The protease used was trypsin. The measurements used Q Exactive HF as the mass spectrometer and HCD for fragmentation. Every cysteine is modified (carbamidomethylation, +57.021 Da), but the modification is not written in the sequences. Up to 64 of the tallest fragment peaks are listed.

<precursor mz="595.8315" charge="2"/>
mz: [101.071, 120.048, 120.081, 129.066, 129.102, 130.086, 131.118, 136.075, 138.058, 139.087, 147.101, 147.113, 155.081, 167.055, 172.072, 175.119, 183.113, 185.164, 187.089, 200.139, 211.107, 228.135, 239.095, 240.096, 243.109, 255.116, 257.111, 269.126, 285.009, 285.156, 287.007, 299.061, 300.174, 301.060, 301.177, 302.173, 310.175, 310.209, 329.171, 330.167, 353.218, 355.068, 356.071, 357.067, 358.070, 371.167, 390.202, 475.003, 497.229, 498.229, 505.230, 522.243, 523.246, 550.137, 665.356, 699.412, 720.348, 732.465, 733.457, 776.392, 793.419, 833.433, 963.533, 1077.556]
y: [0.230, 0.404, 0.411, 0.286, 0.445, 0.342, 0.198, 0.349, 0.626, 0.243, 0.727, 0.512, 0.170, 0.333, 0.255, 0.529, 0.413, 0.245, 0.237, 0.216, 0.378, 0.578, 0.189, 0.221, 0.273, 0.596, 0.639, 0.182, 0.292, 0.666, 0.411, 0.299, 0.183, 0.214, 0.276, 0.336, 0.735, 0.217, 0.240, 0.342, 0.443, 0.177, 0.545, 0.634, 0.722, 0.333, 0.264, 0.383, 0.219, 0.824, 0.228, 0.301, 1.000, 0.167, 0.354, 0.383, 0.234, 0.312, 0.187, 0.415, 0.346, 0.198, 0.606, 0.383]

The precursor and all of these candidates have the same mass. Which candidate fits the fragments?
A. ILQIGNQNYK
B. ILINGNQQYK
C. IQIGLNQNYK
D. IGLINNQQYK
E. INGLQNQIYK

Choice E, INGLQNQIYK.

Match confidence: confident
Ion assignments: [(147.113, "y1"), (310.175, "y2"), (665.356, "y5"), (793.419, "y6"), (963.533, "y8"), (1077.556, "y9"), (228.135, "b2"), (285.156, "b3"), (129.102, "y1-H2O"), (130.086, "y1-NH3"), (776.392, "y6-NH3"), (211.107, "b2-NH3"), (200.139, "a2"), (371.167, "internal QNQ"), (101.071, "immonium Q"), (136.075, "immonium Y")]